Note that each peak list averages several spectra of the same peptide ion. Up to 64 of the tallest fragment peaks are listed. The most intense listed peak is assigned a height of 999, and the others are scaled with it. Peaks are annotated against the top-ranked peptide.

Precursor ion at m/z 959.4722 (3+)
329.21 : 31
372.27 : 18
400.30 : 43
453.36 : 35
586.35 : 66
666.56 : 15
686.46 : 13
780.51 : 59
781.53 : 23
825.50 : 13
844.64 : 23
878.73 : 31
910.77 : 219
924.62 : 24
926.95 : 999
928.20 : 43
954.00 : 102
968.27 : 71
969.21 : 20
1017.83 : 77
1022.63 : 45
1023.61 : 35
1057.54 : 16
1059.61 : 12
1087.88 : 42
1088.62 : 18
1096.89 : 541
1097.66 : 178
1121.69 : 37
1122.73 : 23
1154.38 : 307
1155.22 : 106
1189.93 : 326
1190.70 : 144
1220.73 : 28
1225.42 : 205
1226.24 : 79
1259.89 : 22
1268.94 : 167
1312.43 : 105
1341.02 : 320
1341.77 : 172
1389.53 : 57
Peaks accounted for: 780.51 (y7+); 1022.63 (y9+); 1121.69 (y10+); 1220.73 (y11+); 910.77 (y16++); 968.27 (y17++); 1017.83 (y18++); 1096.89 (y20++); 1154.38 (y21++); 1189.93 (y22++); 1225.42 (y23++); 1268.94 (y24++); 1312.43 (y25++); 1341.02 (y26++); 1389.53 (y27++); 926.95 (y27+++); 1057.54 (b12+); 878.73 (b18++); 928.20 (b19++); 1259.89 (y24-H2O++); 924.62 (b11-H2O+); 400.30 (a5+); 781.53 (y7+ M+1); 1023.61 (y9+ M+1); 1122.73 (y10+ M+1)
Proposed sequence: VPGSSAADGTVDDNVRDVVLENFSVSAR
Confidence: very strong, 99%
PTMs: none | Theoretical neutral mass: 2875.3948 Da | Explained intensity: 78% | Backbone bonds with an ion: 15 of 27 | Order not fixed by the main ion series: G9-T10, D13-D17, L20-E21, N22-R28

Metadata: Sample species: Zea mays. Ions fragmented via HCD. The fragment scans are low resolution (about ±0.5 m/z).